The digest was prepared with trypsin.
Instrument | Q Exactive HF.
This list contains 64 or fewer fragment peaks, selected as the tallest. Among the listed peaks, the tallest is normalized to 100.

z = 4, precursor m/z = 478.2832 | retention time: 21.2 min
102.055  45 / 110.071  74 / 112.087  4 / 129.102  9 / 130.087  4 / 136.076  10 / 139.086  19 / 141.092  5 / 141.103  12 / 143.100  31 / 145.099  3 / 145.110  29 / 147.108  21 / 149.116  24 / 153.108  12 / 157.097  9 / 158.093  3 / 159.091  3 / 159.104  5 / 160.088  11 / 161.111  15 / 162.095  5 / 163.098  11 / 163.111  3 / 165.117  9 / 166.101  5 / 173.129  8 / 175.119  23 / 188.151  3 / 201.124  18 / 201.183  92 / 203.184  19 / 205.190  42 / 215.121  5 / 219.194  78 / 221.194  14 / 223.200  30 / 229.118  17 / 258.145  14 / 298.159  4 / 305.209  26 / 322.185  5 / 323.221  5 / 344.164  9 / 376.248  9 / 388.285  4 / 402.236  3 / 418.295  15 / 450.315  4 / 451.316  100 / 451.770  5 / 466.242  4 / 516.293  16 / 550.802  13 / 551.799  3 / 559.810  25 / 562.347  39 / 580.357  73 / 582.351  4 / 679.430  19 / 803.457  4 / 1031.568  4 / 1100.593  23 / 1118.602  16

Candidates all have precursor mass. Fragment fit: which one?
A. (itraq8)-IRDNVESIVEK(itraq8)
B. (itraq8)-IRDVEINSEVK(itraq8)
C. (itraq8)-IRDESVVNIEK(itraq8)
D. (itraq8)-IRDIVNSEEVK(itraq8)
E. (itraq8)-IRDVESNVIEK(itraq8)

Final answer: A, (itraq8)-IRDNVESIVEK(itraq8).

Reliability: almost certain
Peak annotations: 451.32: y1 | 580.36: y2 | 679.43: y3 | 418.30: b1 | 803.46: b4 | 402.24: b4(2+) | 451.77: b5(2+) | 1031.57: b6 | 516.29: b6(2+) | 1118.60: b7 | 559.81: b7(2+) | 562.35: y2-H2O | 1100.59: b7-H2O | 550.80: b7-H2O(2+) | 102.06: E immonium | 112.09: R-NH3 immonium | 305.21: tag ion